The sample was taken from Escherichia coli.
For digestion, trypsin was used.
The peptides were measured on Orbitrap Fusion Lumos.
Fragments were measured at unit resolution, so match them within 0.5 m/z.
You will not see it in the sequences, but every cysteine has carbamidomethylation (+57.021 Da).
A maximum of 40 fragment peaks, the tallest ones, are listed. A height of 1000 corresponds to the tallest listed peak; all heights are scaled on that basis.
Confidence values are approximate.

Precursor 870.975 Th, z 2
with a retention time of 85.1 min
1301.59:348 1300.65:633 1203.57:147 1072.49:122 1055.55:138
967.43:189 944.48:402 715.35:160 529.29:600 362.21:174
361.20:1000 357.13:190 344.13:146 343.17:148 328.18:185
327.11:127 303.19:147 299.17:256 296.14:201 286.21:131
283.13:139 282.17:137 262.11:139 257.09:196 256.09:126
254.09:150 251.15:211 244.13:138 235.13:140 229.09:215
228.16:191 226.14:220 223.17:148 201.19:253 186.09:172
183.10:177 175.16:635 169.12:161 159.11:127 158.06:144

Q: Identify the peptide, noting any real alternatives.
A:
* AAINAPMQGTAADIIKR (prob. 0.99)

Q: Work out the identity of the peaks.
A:
175.16  y1 +R
303.19  y2 +K
529.29  y4 +II
715.35  y6 +AD
944.48  y9 +GTA
1072.49  y10 +Q
1203.57  y11 +M
1300.65  y12 +P
256.09  b3 +AAI
158.06  y1-NH3
286.21  y2-NH3
1055.55  y10-NH3
228.16  a3
1301.59  y12 iso1